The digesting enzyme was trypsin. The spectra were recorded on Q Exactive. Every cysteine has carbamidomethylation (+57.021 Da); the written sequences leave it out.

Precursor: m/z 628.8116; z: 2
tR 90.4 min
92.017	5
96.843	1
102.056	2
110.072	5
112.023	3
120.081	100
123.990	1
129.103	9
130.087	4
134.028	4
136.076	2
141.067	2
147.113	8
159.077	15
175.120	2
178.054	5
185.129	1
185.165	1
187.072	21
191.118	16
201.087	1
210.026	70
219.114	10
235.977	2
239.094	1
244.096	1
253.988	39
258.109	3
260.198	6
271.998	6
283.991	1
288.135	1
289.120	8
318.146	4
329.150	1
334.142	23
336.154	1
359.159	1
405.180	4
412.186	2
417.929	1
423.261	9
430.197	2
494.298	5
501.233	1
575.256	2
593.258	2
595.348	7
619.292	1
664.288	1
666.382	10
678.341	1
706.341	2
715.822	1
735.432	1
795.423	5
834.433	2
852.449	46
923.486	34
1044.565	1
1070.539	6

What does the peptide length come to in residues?
The peptide has 12 residues.

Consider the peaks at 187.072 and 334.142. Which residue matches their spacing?
The step is 147.070; phenylalanine (F) has residue mass 147.068 and matches it.

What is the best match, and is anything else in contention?
DAFAGEATAYLK - confident, 99%

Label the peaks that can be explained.
immonium E (102.056), immonium F (120.081), y1-H2O (129.103), y1-NH3 (130.087), immonium Y (136.076), y1 (147.113), a2 (159.077), b2 (187.072), int(AF-CO) (191.118), int(EA) (201.087), int(AF) (219.114), int(AGE) (258.109), y2 (260.198), int(TAY-H2O) (318.146), b3 (334.142), int(TAY) (336.154), int(GEAT) (359.159), b4 (405.180), y3 (423.261), y4 (494.298), y5 (595.348), y6 (666.382), y7 (795.423), y8-H2O (834.433), y8 (852.449), y9 (923.486), y10 (1070.539)

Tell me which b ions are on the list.
b2, b3 and b4.

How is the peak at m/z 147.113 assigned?
The peak at m/z 147.113 comes from y1, that is, the last residue (K), charge 1+.